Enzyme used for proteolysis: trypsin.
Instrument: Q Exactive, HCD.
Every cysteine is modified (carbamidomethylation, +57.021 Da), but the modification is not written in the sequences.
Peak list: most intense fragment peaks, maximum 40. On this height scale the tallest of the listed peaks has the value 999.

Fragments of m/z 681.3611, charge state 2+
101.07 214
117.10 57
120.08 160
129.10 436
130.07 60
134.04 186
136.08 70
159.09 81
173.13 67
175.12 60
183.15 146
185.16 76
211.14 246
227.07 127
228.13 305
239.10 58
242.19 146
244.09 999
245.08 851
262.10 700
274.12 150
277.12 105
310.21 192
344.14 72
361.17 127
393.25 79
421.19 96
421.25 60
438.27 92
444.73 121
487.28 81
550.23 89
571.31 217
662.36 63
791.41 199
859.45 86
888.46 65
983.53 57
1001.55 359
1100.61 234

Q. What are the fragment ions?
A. 134.04 = y1 +D; 262.10 = y2 +Q; 361.17 = y3 +V; 571.31 = y5 +PL; 242.19 = b2 +LK; 791.41 = b6; 888.46 = b7 +P; 444.73 = b7^2; 1001.55 = b8 +L; 1100.61 = b9 +V; 244.09 = y2-H2O; 245.08 = y2-NH3; 344.14 = y3-NH3; 983.53 = b8-H2O; 183.15 = int. PL-CO; 211.14 = int. PL; 228.13 = int. VQ; 274.12 = int. SW; 277.12 = int. FE; 310.21 = int. PLV; 421.19 = int. SWF; 550.23 = int. SWFE; 101.07 = Q immonium; 120.08 = F immonium; 159.09 = W immonium

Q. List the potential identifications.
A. LKSWFEPLVQD
Probability correct: 99%

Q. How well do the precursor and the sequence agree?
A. Theory gives m/z 681.3586; the error is then +3.6 ppm.

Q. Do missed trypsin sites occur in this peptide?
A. 1; cleavage was missed after K2.